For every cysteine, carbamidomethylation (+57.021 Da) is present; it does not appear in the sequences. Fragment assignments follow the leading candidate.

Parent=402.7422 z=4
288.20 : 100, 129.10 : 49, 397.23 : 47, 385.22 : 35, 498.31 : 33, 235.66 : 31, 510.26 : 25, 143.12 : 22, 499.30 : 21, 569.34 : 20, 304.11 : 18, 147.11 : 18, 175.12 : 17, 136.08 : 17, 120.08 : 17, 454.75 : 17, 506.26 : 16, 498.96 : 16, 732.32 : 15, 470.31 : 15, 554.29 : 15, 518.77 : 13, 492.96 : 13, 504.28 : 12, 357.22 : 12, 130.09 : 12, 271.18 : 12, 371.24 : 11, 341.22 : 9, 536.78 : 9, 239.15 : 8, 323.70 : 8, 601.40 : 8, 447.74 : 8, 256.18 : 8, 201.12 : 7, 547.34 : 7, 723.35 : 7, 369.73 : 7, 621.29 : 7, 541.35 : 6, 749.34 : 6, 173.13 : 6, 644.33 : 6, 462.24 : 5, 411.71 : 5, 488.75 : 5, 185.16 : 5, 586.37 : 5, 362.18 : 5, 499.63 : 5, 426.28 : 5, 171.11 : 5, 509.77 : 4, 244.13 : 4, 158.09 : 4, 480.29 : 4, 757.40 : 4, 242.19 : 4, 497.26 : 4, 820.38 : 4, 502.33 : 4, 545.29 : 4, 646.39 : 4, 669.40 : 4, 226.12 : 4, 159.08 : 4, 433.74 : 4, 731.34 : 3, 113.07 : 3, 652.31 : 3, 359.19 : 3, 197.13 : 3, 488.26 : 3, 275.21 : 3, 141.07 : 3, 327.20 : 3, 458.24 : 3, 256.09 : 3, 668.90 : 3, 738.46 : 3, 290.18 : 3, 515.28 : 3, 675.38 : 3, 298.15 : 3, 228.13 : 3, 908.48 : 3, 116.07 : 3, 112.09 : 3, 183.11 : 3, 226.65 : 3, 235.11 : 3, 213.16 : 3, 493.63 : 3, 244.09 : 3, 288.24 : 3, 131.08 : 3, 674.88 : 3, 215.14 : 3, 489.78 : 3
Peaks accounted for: y_1 = 147.11, y_2 = 275.21, y_4 = 502.33, y_5 = 601.40, y_6 = 738.46, y_6++ = 369.73, y_7++ = 426.28, y_9++ = 547.34, y_11++ = 668.90, y_13+++ = 498.96, b_2 = 171.11, b_5 = 515.28, b_7 = 757.40, b_9++ = 504.28, y_1-H2O = 129.10, y_1-NH3 = 130.09, b_5-H2O = 497.26, a_2 = 143.12, y_11++ isotope = 669.40
Match: IGTDKIEIHVNLKK (probable, 90%)
Modified residues: none | Molecular formula: C72H126N20O21 | Calculated mass: 1606.9406 Da | Explained intensity: 20% | Residues the ladder does not order: D4-K5, I6-E7, N11-L12

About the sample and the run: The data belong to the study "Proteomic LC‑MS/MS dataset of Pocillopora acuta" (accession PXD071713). The biological material was derived from Pocillopora acuta. The study asks which coral proteins change at the onset of metamorphosis, from swimming planula to the metamorphosis-committed settler (stage 4). Pools of larvae from distinct brooding Pocillopora acuta parent colonies were sampled at both stages to consider maternal carry-over effects. Sample conditions: material: whole larvae (pool of 10); time: planula larva. Enzyme: trypsin. Fragmentation by HCD; spectra measured on Q Exactive HF.